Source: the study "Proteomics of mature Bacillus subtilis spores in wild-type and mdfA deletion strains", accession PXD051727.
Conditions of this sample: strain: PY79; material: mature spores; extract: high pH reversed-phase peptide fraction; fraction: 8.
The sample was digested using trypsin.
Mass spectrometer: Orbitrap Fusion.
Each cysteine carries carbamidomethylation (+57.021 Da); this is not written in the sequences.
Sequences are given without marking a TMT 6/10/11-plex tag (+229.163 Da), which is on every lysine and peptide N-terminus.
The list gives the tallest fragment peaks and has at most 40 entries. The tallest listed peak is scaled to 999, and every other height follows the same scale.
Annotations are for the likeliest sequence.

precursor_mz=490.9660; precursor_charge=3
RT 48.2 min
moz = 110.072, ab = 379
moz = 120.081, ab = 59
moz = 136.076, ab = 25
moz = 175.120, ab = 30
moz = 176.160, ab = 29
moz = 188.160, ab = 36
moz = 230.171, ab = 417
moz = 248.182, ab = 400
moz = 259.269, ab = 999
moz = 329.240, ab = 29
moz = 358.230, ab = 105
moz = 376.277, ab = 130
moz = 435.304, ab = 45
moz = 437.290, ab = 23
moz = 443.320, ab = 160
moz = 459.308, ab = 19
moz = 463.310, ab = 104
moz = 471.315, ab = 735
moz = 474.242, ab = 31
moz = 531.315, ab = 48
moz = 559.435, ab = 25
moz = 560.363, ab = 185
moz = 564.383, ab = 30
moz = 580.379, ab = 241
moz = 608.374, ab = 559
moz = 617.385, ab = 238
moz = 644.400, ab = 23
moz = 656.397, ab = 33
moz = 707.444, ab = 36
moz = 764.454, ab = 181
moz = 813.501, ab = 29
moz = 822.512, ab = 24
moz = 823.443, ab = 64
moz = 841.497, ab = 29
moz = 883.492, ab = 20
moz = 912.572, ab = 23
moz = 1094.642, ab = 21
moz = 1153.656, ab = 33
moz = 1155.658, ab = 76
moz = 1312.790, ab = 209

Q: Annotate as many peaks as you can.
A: 376.277 (y1), 463.310 (y2), 560.363 (y3), 617.385 (y4), 764.454 (y5), 358.230 (b2), 471.315 (b3), 608.374 (b4), 707.444 (b5), 1153.656 (y9-NH3), 443.320 (a3), 580.379 (a4), 110.072 (imm H), 120.081 (imm F), 230.171 (tag ion)

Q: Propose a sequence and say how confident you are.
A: AGLHVFGPSK (prob. 99%)

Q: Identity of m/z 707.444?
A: The peak at m/z 707.444 is b5: the first 5 residues (AGLHV), charge 1+.